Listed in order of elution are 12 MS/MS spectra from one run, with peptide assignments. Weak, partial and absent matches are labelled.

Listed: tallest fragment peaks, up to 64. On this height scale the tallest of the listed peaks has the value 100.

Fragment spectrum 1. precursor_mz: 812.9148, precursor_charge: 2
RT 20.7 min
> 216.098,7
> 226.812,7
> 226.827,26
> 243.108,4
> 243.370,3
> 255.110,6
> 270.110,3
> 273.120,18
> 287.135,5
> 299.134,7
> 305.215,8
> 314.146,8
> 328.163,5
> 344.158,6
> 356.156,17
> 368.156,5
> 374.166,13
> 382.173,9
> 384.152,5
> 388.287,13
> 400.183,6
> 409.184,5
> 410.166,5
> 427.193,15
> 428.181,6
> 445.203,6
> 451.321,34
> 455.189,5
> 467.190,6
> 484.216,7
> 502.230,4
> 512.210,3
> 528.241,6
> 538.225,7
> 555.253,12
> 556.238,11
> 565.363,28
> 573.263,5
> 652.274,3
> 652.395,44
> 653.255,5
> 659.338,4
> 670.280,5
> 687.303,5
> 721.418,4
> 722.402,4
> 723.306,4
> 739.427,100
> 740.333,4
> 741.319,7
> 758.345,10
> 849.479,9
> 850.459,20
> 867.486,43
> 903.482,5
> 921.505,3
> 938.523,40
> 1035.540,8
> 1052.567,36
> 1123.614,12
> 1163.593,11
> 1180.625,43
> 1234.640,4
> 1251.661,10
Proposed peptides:
* TGNTAGANAQSSNK(tmtpro) (0.99)
Matched peaks:
y1 +K(tmtpro): 451.321
y2 +N: 565.363
y3 +S: 652.395
y4 +S: 739.427
y5 +Q: 867.486
y6 +A: 938.523
y7 +N: 1052.567
y8 +A: 1123.614
y9 +G: 1180.625
y10 +A: 1251.661
b3 +TGN: 273.120
b4 +T: 374.166
b5 +A: 445.203
b6 +G: 502.230
b7 +A: 573.263
b8 +N: 687.303
b9 +A: 758.345
y4-H2O: 721.418
y4-NH3: 722.402
y5-H2O: 849.479
y5-NH3: 850.459
y6-NH3: 921.505
y7-NH3: 1035.540
y9-NH3: 1163.593
y10-NH3: 1234.640
b3-H2O: 255.110
b4-H2O: 356.156
b5-H2O: 427.193
b5-NH3: 428.181
b6-H2O: 484.216
b7-H2O: 555.253
b7-NH3: 556.238
b8-NH3: 670.280
b9-H2O: 740.333
b9-NH3: 741.319
internal NT: 216.098
internal GAN: 243.108
internal NTA: 287.135
internal NAQ: 314.146
internal GNTA: 344.158
tag ion: 305.215

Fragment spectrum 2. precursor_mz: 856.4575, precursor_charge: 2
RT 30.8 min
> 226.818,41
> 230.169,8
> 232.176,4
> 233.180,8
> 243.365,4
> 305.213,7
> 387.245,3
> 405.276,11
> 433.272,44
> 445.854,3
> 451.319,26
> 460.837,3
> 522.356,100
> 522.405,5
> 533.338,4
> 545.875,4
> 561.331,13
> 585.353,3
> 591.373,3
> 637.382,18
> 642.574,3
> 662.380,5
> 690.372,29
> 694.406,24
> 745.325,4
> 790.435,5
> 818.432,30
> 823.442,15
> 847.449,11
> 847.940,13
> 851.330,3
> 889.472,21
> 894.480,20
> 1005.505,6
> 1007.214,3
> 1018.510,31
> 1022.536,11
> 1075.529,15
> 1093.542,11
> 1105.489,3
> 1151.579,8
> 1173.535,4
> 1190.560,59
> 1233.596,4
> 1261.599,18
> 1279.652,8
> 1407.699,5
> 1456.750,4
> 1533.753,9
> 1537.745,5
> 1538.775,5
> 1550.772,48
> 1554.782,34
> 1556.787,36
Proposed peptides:
* (tmtpro)-QQEQAEGN(deam)AK(tmtpro) (0.99)
Matched peaks:
y1 +K(tmtpro): 451.319
y2 +A: 522.356
y3 +N(deam): 637.382
y4 +G: 694.406
y5 +E: 823.442
y6 +A: 894.480
y7 +Q: 1022.536
y8 +E: 1151.579
y9 +Q: 1279.652
b1 +(tmtpro)-Q: 433.272
b2 +Q: 561.331
b3 +E: 690.372
b4 +Q: 818.432
b5 +A: 889.472
b6 +E: 1018.510
b7 +G: 1075.529
b8 +N(deam): 1190.560
b9 +A: 1261.599
y7-NH3: 1005.505
b8-NH3: 1173.535
a1: 405.276
a2: 533.338
a3: 662.380
a4: 790.435
a9: 1233.596
precursor-H2O²⁺: 847.449
precursor-NH3²⁺: 847.940
tag ion: 305.213

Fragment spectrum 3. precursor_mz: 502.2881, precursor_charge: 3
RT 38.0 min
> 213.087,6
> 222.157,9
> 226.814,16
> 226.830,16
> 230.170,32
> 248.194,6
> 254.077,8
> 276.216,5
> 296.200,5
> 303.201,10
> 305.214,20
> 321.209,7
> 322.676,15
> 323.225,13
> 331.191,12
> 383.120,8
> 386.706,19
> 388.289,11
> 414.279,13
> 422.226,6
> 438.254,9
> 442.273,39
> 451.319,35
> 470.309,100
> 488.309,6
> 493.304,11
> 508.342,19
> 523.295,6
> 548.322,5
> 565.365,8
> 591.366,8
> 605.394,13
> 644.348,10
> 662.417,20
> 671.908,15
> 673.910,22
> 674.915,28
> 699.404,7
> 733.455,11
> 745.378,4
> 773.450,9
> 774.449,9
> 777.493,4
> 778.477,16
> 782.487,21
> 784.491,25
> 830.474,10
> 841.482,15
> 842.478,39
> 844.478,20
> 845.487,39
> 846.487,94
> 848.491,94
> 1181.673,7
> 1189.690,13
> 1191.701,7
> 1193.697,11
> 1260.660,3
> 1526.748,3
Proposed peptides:
* (tmtpro)-HW(ox)QAGPGK(tmtpro) (0.75)
Matched peaks:
y1 +K(tmtpro): 451.319
y2 +G: 508.342
y3 +P: 605.394
y3²⁺: 303.201
y4 +G: 662.417
y5 +A: 733.455
b1 +(tmtpro)-H: 442.273
b2 +W(ox): 644.348
b2²⁺: 322.676
b3²⁺ +Q: 386.706
b4²⁺ +A: 422.226
y6-NH3: 844.478
a1: 414.279
tag ion: 305.214

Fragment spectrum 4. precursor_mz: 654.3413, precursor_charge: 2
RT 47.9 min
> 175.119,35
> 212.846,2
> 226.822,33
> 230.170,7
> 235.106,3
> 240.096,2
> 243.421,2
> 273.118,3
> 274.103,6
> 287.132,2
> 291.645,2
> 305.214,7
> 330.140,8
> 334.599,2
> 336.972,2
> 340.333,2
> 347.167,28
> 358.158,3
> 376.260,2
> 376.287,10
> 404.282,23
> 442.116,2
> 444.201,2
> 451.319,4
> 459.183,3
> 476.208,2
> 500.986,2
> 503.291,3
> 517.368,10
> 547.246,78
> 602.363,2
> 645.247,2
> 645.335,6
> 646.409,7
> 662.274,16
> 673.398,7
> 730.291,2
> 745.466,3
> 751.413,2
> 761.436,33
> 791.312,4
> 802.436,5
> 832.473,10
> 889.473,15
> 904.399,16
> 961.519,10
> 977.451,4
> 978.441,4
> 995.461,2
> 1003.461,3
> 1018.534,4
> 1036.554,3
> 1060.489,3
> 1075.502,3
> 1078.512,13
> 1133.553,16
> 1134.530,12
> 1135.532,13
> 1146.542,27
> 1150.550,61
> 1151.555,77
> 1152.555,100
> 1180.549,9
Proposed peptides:
* (tmtpro)-VLEN(deam)AEGDR (0.99)
Matched peaks:
y1 +R: 175.119
y3 +GD: 347.167
y4 +E: 476.208
y5 +A: 547.246
y6 +N(deam): 662.274
y7 +E: 791.312
y8 +L: 904.399
b1 +(tmtpro)-V: 404.282
b2 +L: 517.368
b3 +E: 646.409
b4 +N(deam): 761.436
b5 +A: 832.473
b6 +E: 961.519
b7 +G: 1018.534
y2-NH3: 273.118
y3-NH3: 330.140
y4-NH3: 459.183
y6-NH3: 645.247
a1: 376.287
precursor-H2O²⁺: 645.335
internal LEN(deam): 358.158
tag ion: 305.214

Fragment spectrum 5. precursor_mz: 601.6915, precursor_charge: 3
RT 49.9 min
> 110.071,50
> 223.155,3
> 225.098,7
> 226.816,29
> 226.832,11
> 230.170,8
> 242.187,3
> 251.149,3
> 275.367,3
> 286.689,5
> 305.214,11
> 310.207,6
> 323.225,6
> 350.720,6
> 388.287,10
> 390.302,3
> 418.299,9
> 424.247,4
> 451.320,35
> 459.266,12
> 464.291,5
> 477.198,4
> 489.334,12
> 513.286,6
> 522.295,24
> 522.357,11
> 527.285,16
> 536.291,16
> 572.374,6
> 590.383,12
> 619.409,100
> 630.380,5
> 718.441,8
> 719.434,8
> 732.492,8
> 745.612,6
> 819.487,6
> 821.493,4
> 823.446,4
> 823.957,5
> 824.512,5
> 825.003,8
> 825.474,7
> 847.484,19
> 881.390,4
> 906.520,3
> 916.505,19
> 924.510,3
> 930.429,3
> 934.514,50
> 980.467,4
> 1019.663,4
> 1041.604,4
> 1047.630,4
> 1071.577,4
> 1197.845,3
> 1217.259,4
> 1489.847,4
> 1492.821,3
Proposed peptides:
* (tmtpro)-LATQQ(deam)SHIPAK(tmtpro) (0.85)
* (tmtpro)-LATQ(deam)QSHIPAK(tmtpro) (0.15)
Positional isomers that this scan does not fully resolve.
Matched peaks (top candidate):
y1 +K(tmtpro): 451.320
y2 +A: 522.357
y3 +P: 619.409
y3²⁺: 310.207
y4 +I: 732.492
b1 +(tmtpro)-L: 418.299
b2 +A: 489.334
b3 +T: 590.383
b4 +Q: 718.441
b5 +Q(deam): 847.484
b6 +S: 934.514
b7 +H: 1071.577
b7²⁺: 536.291
b3-H2O: 572.374
b6-H2O: 916.505
b7-H2O²⁺: 527.285
a1: 390.302
a5: 819.487
a6: 906.520
internal HI-CO: 223.155
internal SH: 225.098
internal HI: 251.149
H immonium: 110.071
tag ion: 305.214

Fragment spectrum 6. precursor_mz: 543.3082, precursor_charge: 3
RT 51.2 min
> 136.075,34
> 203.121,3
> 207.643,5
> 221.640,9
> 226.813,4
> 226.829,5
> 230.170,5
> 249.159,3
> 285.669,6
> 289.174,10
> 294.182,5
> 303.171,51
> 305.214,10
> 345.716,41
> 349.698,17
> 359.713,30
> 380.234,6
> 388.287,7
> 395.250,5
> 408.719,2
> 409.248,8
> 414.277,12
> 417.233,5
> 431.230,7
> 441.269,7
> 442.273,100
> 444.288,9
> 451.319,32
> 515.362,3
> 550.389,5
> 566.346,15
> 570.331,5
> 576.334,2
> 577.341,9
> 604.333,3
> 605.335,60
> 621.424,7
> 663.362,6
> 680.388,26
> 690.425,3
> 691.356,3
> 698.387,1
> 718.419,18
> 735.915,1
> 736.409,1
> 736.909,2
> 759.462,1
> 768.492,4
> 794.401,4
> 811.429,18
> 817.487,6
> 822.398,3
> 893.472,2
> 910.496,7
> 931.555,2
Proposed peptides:
* (tmtpro)-HYIVMNDK(tmtpro) (0.99)
Matched peaks:
y1 +K(tmtpro): 451.319
y2 +D: 566.346
y3 +N: 680.388
y4 +M: 811.429
y5 +V: 910.496
b1 +(tmtpro)-H: 442.273
b1²⁺: 221.640
b2 +Y: 605.335
b2²⁺: 303.171
b3 +I: 718.419
b3²⁺: 359.713
b4 +V: 817.487
b4²⁺: 409.248
y3-NH3: 663.362
y4-NH3: 794.401
y5-NH3: 893.472
a1: 414.277
a2: 577.341
a3: 690.425
Y immonium: 136.075
tag ion: 305.214

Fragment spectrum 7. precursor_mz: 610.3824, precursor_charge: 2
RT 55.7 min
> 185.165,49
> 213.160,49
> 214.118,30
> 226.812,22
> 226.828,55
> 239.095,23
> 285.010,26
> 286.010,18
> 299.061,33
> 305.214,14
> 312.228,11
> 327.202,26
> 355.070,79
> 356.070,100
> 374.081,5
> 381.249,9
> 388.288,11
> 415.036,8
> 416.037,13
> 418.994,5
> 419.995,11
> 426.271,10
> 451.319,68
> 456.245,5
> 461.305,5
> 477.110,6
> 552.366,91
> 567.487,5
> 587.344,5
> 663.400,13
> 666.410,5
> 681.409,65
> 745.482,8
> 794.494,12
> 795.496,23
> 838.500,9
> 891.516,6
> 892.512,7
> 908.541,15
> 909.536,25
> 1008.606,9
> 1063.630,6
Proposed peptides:
* VIVNLETK(tmtpro) (0.99)
Matched peaks:
y1 +K(tmtpro): 451.319
y2 +T: 552.366
y3 +E: 681.409
y4 +L: 794.494
y5 +N: 908.541
b2 +VI: 213.160
b3 +V: 312.228
b4 +N: 426.271
y3-H2O: 663.400
y5-NH3: 891.516
a2: 185.165
internal IVN: 327.202
internal VNLE: 456.245
tag ion: 305.214

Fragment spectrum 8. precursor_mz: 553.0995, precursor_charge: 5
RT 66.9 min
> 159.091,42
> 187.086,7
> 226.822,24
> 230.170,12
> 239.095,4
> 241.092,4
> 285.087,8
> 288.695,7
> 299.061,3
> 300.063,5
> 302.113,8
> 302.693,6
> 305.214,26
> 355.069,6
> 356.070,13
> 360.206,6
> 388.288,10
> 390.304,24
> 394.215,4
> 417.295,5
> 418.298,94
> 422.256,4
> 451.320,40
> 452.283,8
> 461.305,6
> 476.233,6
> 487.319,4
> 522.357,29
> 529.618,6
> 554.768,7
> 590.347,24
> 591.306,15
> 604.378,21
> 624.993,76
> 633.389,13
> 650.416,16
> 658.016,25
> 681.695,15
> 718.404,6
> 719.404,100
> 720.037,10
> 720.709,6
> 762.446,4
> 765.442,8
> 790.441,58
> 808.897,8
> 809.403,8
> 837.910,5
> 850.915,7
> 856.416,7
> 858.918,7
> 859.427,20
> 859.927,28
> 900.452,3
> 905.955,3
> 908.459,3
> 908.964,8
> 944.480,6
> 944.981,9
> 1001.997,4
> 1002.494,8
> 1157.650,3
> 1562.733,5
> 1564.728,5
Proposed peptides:
* (tmtpro)-LWDAVTGQHDK(tmtpro)DDQAK(tmtpro), carrying a sodium ion in place of a proton (+21.982 Da) at an undetermined site (0.90)
Matched peaks:
y1 +K(tmtpro): 451.320
y2 +A: 522.357
y3 +Q: 650.416
y4 +D: 765.442
y8³⁺: 529.618
y10³⁺ +GQ: 591.306
y11³⁺ +T: 624.993
y12³⁺ +V: 658.016
y13³⁺ +A: 681.695
y14³⁺ +D: 720.037
b1 +(tmtpro)-L: 418.298
b2 +W: 604.378
b3 +D: 719.404
b4 +A: 790.441
y3-NH3: 633.389
a1: 390.304
a4: 762.446
internal WD: 302.113
W immonium: 159.091
tag ion: 305.214

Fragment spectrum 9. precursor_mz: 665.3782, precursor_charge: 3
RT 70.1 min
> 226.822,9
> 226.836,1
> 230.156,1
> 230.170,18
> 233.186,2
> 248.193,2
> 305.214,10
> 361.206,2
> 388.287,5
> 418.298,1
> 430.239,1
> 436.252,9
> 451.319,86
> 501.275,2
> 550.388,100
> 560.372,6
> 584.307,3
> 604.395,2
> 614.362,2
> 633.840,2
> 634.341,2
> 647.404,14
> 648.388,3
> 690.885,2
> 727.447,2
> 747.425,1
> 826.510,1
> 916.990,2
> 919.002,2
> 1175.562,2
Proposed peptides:
* (tmtpro)-RNTSGAFEVLLATPGR isolated at M+1 (0.90)
Matched peaks:
y4: 430.239
y5 +A: 501.275
y6 +L: 614.362
y7 +L: 727.447
y8 +V: 826.510
b8²⁺: 584.307
b9²⁺ +V: 633.840
tag ion: 305.214
b9²⁺ M+1: 634.341

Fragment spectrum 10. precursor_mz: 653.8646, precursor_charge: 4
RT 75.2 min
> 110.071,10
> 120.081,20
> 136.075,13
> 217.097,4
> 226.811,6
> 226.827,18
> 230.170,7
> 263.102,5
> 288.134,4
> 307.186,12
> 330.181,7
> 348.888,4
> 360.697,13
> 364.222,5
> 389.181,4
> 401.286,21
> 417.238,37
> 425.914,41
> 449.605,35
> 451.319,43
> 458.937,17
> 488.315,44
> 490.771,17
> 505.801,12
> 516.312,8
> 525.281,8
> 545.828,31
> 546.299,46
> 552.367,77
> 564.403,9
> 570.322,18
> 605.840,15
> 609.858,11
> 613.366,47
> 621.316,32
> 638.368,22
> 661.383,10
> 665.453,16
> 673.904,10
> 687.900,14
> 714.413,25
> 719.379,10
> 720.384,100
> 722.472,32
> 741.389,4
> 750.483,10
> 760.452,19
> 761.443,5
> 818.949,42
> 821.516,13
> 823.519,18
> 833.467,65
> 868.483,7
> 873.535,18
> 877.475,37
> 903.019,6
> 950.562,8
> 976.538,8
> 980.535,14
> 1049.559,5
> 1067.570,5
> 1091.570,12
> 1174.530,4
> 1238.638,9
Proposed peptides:
* (tmtpro)-K(tmtpro)THN(deam)QGVFDVYTPDILR (0.98)
Matched peaks:
y3 +ILR: 401.286
y4 +D: 516.312
y5 +P: 613.366
y5²⁺: 307.186
y6 +T: 714.413
y7 +Y: 877.475
y8 +V: 976.538
y9 +D: 1091.570
y10 +F: 1238.638
b3²⁺ +(tmtpro)-K(tmtpro)TH: 488.315
b4²⁺ +N(deam): 545.828
b4³⁺: 364.222
b5²⁺ +Q: 609.858
b6²⁺ +G: 638.368
b6³⁺: 425.914
b7²⁺ +V: 687.900
b7³⁺: 458.937
b9²⁺ +FD: 818.949
b10²⁺ +V: 868.483
internal FD: 263.102
H immonium: 110.071
F immonium: 120.081
Y immonium: 136.075

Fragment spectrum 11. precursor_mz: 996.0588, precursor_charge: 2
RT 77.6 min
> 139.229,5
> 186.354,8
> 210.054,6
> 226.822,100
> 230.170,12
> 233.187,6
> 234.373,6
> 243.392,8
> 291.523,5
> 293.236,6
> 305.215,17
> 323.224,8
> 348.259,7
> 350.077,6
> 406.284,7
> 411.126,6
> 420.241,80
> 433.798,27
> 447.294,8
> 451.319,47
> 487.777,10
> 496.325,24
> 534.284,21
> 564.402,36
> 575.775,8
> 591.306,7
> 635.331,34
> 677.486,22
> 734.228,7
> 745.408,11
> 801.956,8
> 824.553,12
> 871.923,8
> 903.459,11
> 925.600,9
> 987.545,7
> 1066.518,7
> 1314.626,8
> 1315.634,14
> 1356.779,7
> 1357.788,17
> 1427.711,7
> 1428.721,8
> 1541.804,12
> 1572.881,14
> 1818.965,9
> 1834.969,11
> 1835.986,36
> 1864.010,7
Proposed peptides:
* (tmtpro)-N(deam)NTPGNYTFILK(tmtpro) (0.98)
Matched peaks:
y1 +K(tmtpro): 451.319
y2 +L: 564.402
y3 +I: 677.486
y4 +F: 824.553
y5 +T: 925.600
y9: 1356.779
b1 +(tmtpro)-N(deam): 420.241
b2 +N: 534.284
b3 +T: 635.331
b7: 1066.518
b9 +TF: 1314.626
b10 +I: 1427.711
precursor-NH3²⁺: 987.545
tag ion: 305.215
b10 M+1: 1428.721

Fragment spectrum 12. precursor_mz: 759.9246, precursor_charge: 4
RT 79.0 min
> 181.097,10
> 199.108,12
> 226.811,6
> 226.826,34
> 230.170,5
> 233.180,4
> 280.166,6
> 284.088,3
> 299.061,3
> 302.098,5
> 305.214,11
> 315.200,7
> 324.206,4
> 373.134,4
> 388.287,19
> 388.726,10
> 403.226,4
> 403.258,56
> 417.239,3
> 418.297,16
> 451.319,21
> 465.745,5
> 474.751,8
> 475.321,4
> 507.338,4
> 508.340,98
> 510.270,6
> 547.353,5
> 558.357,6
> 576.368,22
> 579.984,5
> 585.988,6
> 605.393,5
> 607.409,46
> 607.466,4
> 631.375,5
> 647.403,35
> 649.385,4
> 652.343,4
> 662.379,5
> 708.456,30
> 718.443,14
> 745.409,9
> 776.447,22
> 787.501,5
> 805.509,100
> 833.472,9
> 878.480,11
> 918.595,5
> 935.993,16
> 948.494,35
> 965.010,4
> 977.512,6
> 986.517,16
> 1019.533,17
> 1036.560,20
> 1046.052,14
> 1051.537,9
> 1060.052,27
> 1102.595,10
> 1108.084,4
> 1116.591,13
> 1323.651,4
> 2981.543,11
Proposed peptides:
* (tmtpro)-LGTAEGDAW(kyn)NK(tmtpro)DTFIPTVGK(tmtpro) (0.90)
Matched peaks:
y1 +K(tmtpro): 451.319
y2 +G: 508.340
y3 +V: 607.409
y4 +T: 708.456
y5 +P: 805.509
y5²⁺: 403.258
y6 +I: 918.595
b1 +(tmtpro)-L: 418.297
b2 +G: 475.321
b3 +T: 576.368
b4 +A: 647.403
b5 +E: 776.447
b6 +G: 833.472
b7 +D: 948.494
b8 +A: 1019.533
b10 +W(kyn)N: 1323.651
b11²⁺ +K(tmtpro): 878.480
b12²⁺ +D: 935.993
b13²⁺ +T: 986.517
b14²⁺ +F: 1060.052
b15²⁺ +I: 1116.591
y5-H2O: 787.501
b3-H2O: 558.357
b13-H2O²⁺: 977.512
b14-NH3²⁺: 1051.537
b15-NH3²⁺: 1108.084
internal PT-H2O: 181.097
internal PT: 199.108
internal EGD-H2O: 284.088
internal EGD: 302.098
internal AEGD: 373.134
internal NK(tmtpro): 547.353
internal K(tmtpro)DT-H2O: 631.375
internal K(tmtpro)DT: 649.385
internal NK(tmtpro)D: 662.379
tag ion: 305.214

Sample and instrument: Digestion enzyme: trypsin. Data acquired on Orbitrap Fusion Lumos.